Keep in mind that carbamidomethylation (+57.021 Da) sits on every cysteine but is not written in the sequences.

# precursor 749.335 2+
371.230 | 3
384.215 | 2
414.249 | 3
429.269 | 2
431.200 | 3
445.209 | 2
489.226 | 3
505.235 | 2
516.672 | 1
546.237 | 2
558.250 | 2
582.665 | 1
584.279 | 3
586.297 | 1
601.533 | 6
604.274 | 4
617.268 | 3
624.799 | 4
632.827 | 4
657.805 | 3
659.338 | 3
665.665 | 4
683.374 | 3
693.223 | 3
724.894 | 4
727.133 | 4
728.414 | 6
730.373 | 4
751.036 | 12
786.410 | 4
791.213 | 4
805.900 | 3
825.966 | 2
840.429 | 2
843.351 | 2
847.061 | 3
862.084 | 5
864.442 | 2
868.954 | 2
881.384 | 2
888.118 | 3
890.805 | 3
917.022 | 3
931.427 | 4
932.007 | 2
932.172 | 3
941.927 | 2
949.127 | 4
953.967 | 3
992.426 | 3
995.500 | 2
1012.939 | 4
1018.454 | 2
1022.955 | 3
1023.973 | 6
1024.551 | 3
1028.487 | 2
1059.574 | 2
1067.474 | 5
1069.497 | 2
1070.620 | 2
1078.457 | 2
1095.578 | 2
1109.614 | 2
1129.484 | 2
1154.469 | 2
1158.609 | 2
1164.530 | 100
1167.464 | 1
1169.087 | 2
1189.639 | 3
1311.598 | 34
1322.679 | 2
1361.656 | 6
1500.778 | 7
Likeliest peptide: GEFPWDDK[hydroxyisobutyryl]DFR [35%]
Annotated peaks: {"y6": 881.384, "y7": 1067.474, "y8": 1164.530, "y9": 1311.598, "b5": 617.268, "int(FPWD)": 546.237, "int(PWDDK[hydroxyisobutyryl]D)": 843.351}

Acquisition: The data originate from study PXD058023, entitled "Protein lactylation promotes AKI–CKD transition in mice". The sample was obtained from Mus musculus. Recorded for this sample: material: kidney. The protease used was trypsin. Acquisition was done on timsTOF Pro. Peaks come from MaxQuant's processed lists, in which most multiply charged fragments are given as 1+.